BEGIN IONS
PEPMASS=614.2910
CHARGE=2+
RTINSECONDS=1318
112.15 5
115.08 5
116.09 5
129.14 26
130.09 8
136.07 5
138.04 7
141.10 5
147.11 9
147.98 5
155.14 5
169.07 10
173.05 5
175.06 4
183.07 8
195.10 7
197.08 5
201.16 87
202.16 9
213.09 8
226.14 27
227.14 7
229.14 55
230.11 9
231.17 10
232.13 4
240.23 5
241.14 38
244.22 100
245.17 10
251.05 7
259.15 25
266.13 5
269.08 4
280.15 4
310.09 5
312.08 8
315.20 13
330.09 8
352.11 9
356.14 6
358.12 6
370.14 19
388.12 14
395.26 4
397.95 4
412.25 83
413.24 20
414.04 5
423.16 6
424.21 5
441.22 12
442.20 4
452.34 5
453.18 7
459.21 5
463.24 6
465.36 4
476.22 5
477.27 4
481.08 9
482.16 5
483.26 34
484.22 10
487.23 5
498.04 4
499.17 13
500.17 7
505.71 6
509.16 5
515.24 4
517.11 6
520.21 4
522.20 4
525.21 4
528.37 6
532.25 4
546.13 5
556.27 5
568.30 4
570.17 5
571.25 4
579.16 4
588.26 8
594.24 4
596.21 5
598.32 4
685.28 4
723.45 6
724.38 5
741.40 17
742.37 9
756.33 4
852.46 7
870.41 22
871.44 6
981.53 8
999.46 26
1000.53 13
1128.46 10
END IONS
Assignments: 147.11 [y1]; 244.22 [y2]; 315.20 [y3]; 412.25 [y4]; 483.26 [y5]; 741.40 [y7]; 870.41 [y8]; 999.46 [y9]; 1128.46 [y10]; 229.14 [b2]; 358.12 [b3]; 487.23 [b4]; 129.14 [y1-H2O]; 226.14 [y2-H2O]; 395.26 [y4-NH3]; 594.24 [y6-H2O]; 723.45 [y7-H2O]; 852.46 [y8-H2O]; 981.53 [y9-H2O]; 598.32 [b5-H2O]; 201.16 [a2]; 330.09 [a3]; 459.21 [a4]; 588.26 [a5]; 413.24 [y4 iso1]; 484.22 [y5 iso1]; 742.37 [y7 iso1]; 871.44 [y8 iso1]; 1000.53 [y9 iso1]
Top candidate: VEEEEEAPAPK (99%)
PTMs: none | Calculated monoisotopic mass: 1226.5667 Da | Share of listed intensity explained: 56% | Cleavages seen: 9 of 10 | From protein: Uncharacterized protein (CHLRE_02g081250v5, A0A2K3E0L8) | Residues: 498-508 | Protein's organism: Chlamydomonas reinhardtii | Stretches of unproven order: none

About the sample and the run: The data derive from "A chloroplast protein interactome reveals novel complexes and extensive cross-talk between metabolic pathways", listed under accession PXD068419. The sample originates from Chlamydomonas reinhardtii. Sample details: material: cells; genotype: expressing Venus-3xFLAG-tagged chloroplast protein; treatment: anti-FLAG affinity purification; medium: TP medium, air bubbling, 150 umol photons m-2 s-1 light; extract: FLAG pull-down eluate, in-gel tryptic digest. Proteins were subjected to digestion with trypsin. Source instrument: Orbitrap Fusion Lumos. Fragments were measured at unit resolution, so match them within 0.5 m/z.